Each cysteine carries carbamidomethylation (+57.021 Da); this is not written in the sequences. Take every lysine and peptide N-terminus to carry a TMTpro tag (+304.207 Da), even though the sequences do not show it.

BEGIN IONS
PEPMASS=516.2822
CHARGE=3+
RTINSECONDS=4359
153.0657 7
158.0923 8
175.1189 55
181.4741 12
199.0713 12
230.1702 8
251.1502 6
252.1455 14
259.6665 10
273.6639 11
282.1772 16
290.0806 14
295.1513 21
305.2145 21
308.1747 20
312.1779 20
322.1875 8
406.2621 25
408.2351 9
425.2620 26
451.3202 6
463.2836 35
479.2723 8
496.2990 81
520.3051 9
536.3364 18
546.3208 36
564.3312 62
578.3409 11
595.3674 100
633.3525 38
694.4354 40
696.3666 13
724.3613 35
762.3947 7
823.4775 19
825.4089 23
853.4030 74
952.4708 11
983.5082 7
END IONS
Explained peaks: 175.1189 = y1 | 312.1779 = y2 | 425.2620 = y3 | 496.2990 = y4 | 595.3674 = y5 | 694.4354 = y6 | 823.4775 = y7 | 983.5082 = y8 | 406.2621 = b1 | 463.2836 = b2 | 564.3312 = b3 | 724.3613 = b4 | 853.4030 = b5 | 952.4708 = b6 | 158.0923 = y1-17 | 295.1513 = y2-17 | 408.2351 = y3-17 | 479.2723 = y4-17 | 578.3409 = y5-17 | 546.3208 = b3-18 | 536.3364 = a3 | 696.3666 = a4 | 825.4089 = a5 | 251.1502 = internal LH | 290.0806 = internal CE | 322.1875 = internal ALH | 305.2145 = tag ion
Peptide: TGTCEVVALHR
Conf.: high
Calculated monoisotopic mass: 1545.8258 Da
Precursor mass error: -0.7 ppm
Matched intensity: 82%
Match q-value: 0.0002
Residues whose order the peaks leave open: none

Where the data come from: Species listed for the study: Homo sapiens and Mus musculus. Sample conditions: run type: fraction series; material: hippocampus; tmt channels: wild type and Crbn knockout mice (4 each); fraction: 4. The protease used was trypsin. Which instrument and fragmentation? Orbitrap Eclipse and HCD.